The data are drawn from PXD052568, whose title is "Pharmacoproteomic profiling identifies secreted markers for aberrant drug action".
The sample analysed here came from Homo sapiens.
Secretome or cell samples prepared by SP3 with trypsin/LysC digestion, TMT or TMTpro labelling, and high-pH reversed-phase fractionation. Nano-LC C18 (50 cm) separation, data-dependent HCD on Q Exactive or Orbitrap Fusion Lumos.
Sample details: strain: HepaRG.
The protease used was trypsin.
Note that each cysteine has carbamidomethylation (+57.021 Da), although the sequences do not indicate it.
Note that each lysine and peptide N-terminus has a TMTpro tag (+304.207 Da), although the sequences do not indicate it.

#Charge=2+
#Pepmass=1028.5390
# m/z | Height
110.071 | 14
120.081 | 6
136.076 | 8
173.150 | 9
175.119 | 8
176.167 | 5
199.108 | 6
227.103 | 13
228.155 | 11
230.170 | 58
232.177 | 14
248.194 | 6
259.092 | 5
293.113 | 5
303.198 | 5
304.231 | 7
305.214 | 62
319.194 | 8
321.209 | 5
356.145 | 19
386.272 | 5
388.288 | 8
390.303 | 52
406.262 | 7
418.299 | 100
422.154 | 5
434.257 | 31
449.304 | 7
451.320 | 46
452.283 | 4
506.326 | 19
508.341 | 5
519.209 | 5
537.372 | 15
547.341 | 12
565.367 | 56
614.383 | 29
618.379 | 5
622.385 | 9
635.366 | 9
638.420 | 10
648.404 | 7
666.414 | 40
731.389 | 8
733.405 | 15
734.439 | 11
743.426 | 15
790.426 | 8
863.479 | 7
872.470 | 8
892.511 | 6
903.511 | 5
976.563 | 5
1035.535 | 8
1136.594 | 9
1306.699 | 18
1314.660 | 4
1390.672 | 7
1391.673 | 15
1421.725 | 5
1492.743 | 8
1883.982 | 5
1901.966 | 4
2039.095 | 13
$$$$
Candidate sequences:
  LFTPEEYEEYK - very strong, 99%
PTMs: only the fixed ones
Theoretical neutral mass: 2055.0698 Da
Mass error: -3.1 ppm
Share of listed intensity explained: 57%
Bond coverage: 9 of 10
Protein match: Protein FAM221A (FAM221A, A4D161)
Precursor neutral mass: 2055.063 Da
Residues whose order the peaks leave open: P4-E5
Fragment assignments: 120.081 immonium F | 136.076 immonium Y | 199.108 internal-TP | 227.103 internal-PE | 259.092 internal-EE | 293.113 internal-EY | 305.214 whole tag | 356.145 internal-PEE | 390.303 a1 | 418.299 b1 | 422.154 internal-EEY | 451.320 y1 | 519.209 internal-PEEY | 537.372 a2 | 565.367 b2 | 614.383 y2 | 638.420 a3 | 648.404 b3-H2O | 666.414 b3 | 743.426 y3 | 872.470 y4 | 892.511 b5 | 1035.535 y5 | 1390.672 y8